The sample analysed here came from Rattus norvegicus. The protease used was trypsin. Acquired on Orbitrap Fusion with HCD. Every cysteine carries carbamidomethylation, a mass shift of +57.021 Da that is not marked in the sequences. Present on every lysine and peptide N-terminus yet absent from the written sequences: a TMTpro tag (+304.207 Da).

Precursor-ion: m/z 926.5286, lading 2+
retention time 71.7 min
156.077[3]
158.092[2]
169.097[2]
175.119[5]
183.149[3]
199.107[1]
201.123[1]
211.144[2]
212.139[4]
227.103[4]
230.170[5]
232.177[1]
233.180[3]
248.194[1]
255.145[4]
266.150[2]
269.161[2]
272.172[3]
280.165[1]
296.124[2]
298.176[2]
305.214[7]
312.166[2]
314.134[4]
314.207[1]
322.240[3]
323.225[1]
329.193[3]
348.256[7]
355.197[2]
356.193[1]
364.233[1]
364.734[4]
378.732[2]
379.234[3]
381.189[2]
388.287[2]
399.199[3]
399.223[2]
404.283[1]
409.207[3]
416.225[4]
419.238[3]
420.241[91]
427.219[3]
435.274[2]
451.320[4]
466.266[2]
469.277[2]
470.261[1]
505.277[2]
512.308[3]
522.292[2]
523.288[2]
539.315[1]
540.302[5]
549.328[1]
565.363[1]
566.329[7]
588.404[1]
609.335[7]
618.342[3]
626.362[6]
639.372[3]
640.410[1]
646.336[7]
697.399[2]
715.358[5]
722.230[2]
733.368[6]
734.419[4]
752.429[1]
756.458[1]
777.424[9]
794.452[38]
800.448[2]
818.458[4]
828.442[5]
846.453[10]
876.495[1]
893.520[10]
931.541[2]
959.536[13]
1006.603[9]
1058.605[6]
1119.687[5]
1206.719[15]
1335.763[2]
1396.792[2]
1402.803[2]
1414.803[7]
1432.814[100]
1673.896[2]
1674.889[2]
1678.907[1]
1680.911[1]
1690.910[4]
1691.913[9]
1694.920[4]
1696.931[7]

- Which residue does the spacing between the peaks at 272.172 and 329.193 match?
  Here the gap is 57.021, a match for glycine (G) with its residue mass of 57.021.

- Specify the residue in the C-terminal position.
  The residue is arginine (R).

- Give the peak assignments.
  175.119 [y1+], 272.172 [y2+], 329.193 [y3+], 416.225 [y4+], 626.362 [y6+], 697.399 [y7+], 794.452 [y8+], 893.520 [y9+], 1006.603 [y10+], 1119.687 [y11+], 1206.719 [y12+], 1335.763 [y13+], 1432.814 [y14+], 420.241 [b1+], 646.336 [b3+], 733.368 [b4+], 846.453 [b5+], 959.536 [b6+], 1058.605 [b7+], 158.092 [y1-NH3+], 255.145 [y2-NH3+], 312.166 [y3-NH3+], 399.199 [y4-NH3+], 609.335 [y6-NH3+], 777.424 [y8-NH3+], 876.495 [y9-NH3+], 1414.803 [y14-H2O+], 715.358 [b4-H2O+], 828.442 [b5-H2O+], 618.342 [a3+], 818.458 [a5+], 931.541 [a6+], 169.097 [int(PA)], 183.149 [int(PL-CO)], 199.107 [int(PE-CO)], 201.123 [int(SL)], 211.144 [int(PL)], 227.103 [int(PE)], 266.150 [int(PAP)], 280.165 [int(PLS-H2O)], 296.124 [int(PES-H2O)], 298.176 [int(PLS)], 314.134 [int(PES)], 314.207 [int(SLL)], 355.197 [int(PLSG)], 379.234 [int(PAPL)], 427.219 [int(PESL)], 466.266 [int(PAPLS)], 523.288 [int(PAPLSG)], 540.302 [int(PESLL)], 639.372 [int(PESLLV)], 305.214 [cleaved tag]

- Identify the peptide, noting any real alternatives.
  1) DPESLLVPAPLSGPR, near certain, 99%

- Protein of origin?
  Nonsense-mediated mRNA decay factor SMG8 (Smg8, D3ZQ80), residues 363 to 377 (not unique: other genes encoding it, 1).

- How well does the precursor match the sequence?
  Calculated m/z 926.5286 implies an error of 0.0 ppm.

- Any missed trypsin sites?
  Zero missed sites.